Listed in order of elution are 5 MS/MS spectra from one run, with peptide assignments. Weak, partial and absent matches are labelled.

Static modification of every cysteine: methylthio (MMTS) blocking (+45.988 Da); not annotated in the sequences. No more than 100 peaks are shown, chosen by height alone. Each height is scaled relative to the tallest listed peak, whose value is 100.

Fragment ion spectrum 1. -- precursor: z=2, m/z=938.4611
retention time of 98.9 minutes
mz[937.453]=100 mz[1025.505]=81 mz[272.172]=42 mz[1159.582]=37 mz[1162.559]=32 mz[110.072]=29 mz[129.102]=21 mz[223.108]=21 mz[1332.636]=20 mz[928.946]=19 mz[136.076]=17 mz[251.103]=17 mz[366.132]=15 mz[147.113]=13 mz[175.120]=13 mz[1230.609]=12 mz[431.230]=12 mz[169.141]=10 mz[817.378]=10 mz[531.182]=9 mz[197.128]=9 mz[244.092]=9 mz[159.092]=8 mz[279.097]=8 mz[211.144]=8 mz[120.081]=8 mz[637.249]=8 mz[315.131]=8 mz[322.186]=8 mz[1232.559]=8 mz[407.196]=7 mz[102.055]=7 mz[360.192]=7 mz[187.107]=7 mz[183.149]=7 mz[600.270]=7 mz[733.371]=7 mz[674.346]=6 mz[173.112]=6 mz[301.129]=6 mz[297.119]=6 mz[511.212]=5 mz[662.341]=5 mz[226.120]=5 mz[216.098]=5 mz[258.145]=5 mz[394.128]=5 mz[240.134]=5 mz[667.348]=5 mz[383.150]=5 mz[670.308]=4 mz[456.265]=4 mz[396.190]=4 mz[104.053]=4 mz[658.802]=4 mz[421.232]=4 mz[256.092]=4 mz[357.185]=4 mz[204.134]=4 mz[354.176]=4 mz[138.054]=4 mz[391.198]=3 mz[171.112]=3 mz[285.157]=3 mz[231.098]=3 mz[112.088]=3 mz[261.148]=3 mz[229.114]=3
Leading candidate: ENAVDAIHPGYGFLSER as its M+1 isotope
Conf.: moderate, 75%
Peak identities: y1 +R (175.120) | y3 +SE (391.198) | y9 (1025.505) | y10 +H (1162.559) | b2 +EN (244.092) | b3 +A (315.131) | b6 +VDA (600.270) | b3-H2O (297.119) | b4-H2O (396.190) | b5-H2O (511.212) | a1 (102.055) | a2 (216.098) | parent-H2O^2 (928.946) | int. NAV (285.157) | int. AIH (322.186) | Imm-H (110.072) | Imm-R-NH3 (112.088) | Imm-F (120.081) | Imm-Y (136.076)

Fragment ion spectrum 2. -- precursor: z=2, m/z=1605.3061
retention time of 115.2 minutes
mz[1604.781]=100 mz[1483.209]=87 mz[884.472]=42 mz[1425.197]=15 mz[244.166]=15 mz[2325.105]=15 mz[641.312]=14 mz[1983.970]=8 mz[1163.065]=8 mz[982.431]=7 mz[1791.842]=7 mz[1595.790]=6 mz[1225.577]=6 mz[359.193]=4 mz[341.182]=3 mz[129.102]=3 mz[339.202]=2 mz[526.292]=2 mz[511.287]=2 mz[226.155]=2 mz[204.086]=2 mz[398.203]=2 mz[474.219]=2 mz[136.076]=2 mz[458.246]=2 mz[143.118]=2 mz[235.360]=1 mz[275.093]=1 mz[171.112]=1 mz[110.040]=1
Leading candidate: GISVTAYSPLGSPDRPWAKPEDPSLLDDPK as its M+1 isotope
Conf.: weak, 60%
Peak identities: y2 +PK (244.166) | y3 +D (359.193) | y4 +D (474.219) | y8 (884.472) | y11 +PED (1225.577) | b2 +GI (171.112) | b22 (2325.105) | b22^2 (1163.065) | b28^2 (1483.209) | y1-H2O (129.102) | y2-H2O (226.155) | y3-H2O (341.182) | b4-H2O (339.202) | b6-H2O (511.287) | a2 (143.118) | parent-H2O^2 (1595.790) | int. PSLLDD (641.312) | Imm-Y (136.076)

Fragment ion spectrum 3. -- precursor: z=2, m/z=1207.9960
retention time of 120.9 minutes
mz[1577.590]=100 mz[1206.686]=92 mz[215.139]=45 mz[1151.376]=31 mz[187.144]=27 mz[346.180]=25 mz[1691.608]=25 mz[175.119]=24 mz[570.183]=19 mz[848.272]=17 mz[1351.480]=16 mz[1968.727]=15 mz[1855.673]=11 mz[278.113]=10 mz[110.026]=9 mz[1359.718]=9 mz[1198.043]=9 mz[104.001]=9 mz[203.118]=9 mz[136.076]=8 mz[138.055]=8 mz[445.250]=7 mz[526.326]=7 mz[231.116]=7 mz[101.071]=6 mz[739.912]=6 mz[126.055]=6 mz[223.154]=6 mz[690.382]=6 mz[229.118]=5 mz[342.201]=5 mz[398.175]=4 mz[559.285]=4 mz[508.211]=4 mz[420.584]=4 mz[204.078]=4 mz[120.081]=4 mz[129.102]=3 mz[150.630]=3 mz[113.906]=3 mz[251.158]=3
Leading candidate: TIMVNYNPETVSTDYDMCDR as its M+2 isotope
Conf.: very strong, 99%
Calculated mass: 2411.9742 Da | Explained intensity: 62% | Backbone bonds with an ion: 11 of 19
Peak identities: y1 +R (175.119) | y4 +MCD (570.183) | y6 +YD (848.272) | y9 +STD (1151.376) | y11 +TV (1351.480) | y13 +PE (1577.590) | y14 +N (1691.608) | y16 +NY (1968.727) | b2 +TI (215.139) | b3 +M (346.180) | b4 +V (445.250) | b5 +N (559.285) | a2 (187.144) | int. MV (231.116) | int. NY (278.113) | Imm-Y (136.076)

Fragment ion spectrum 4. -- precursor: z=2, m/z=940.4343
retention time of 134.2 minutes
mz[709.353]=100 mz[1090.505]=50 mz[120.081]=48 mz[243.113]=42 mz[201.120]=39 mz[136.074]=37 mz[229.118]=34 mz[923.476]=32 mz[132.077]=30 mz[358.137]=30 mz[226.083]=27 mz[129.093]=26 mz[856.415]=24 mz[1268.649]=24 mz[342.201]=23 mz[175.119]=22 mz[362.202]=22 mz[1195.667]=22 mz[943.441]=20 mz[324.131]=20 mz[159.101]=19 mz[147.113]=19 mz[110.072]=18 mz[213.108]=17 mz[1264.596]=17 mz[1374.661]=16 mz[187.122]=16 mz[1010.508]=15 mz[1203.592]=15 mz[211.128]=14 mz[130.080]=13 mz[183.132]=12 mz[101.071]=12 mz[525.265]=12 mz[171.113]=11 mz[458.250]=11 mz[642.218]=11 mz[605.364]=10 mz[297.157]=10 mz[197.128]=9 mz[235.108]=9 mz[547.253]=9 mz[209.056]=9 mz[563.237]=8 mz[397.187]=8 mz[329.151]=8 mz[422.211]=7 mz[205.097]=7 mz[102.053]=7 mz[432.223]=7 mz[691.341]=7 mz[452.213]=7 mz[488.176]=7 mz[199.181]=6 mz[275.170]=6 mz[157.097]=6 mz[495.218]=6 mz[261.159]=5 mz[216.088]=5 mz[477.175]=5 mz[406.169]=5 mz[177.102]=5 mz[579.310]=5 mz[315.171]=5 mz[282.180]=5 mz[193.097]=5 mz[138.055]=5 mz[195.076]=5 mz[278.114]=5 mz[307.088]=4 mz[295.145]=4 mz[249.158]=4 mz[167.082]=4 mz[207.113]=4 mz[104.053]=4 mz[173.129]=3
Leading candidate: NQDFGNIFSFPSYSQK as its M+1 isotope
Conf.: very strong, 99%
Calculated mass: 1877.8584 Da | Explained intensity: 46% | Backbone bonds with an ion: 12 of 15
Peak identities: y1 +K (147.113) | y2 +Q (275.170) | y3 +S (362.202) | y4 +Y (525.265) | y6 +PS (709.353) | y7 +F (856.415) | y8 +S (943.441) | y9 +F (1090.505) | y10 +I (1203.592) | y12 +GN (1374.661) | b2 +NQ (243.113) | b3 +D (358.137) | y6-H2O (691.341) | b2-NH3 (226.083) | b4-NH3 (488.176) | int. FG-CO (177.102) | int. FG (205.097) | int. FS-CO (207.113) | int. FS (235.108) | int. IF (261.159) | int. FGNI (432.223) | int. FPSY (495.218) | Imm-Q (101.071) | Imm-F (120.081) | Imm-Y (136.074)

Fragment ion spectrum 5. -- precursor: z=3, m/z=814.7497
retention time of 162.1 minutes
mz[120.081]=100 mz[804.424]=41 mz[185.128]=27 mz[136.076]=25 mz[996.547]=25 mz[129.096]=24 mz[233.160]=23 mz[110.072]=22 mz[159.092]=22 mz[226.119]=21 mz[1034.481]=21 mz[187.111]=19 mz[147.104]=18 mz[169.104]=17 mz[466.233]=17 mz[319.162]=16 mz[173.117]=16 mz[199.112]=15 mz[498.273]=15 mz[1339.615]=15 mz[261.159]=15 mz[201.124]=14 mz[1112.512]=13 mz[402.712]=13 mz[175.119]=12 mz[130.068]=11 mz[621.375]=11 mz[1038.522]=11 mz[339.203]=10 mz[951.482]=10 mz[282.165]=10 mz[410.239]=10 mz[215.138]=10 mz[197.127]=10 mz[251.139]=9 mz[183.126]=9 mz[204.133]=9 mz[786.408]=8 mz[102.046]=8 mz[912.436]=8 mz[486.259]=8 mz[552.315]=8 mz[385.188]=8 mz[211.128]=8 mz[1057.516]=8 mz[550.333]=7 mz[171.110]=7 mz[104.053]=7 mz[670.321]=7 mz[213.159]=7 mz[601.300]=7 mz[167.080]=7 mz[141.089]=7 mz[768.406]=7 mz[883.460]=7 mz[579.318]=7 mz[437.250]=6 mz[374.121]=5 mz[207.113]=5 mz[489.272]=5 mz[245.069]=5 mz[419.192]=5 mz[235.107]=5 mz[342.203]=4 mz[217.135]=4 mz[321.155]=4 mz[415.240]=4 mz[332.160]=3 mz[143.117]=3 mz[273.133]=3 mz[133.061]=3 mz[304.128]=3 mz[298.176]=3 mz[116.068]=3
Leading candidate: ISFPAIQAAPSFSSSFPQIFN[+0.9840]GK
Conf.: moderate, 80%
Peak identities: y2 +GK (204.133) | y3 +N[+0.9840] (319.162) | y4 +F (466.233) | y5 +I (579.318) | y7 +PQ (804.424) | y7^2 (402.712) | y8 +F (951.482) | y9 +S (1038.522) | b2 +IS (201.124) | b10 (996.547) | y2-NH3 (187.111) | b5-H2O (498.273) | int. SFP (332.160) | int. PQI (339.203) | int. PAIQ (410.239) | int. PSFS (419.192) | int. PAIQAA (552.315) | int. PQIFN[+0.9840] (601.300) | Imm-F (120.081)

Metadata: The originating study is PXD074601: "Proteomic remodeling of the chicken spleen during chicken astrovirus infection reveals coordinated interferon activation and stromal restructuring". This one is from Gallus gallus. Sample details: strain: specific-pathogen-free White Leghorn; material: spleen; time: 4 days post-infection. The protein sample was treated with trypsin for digestion. Instrument used: Q Exactive.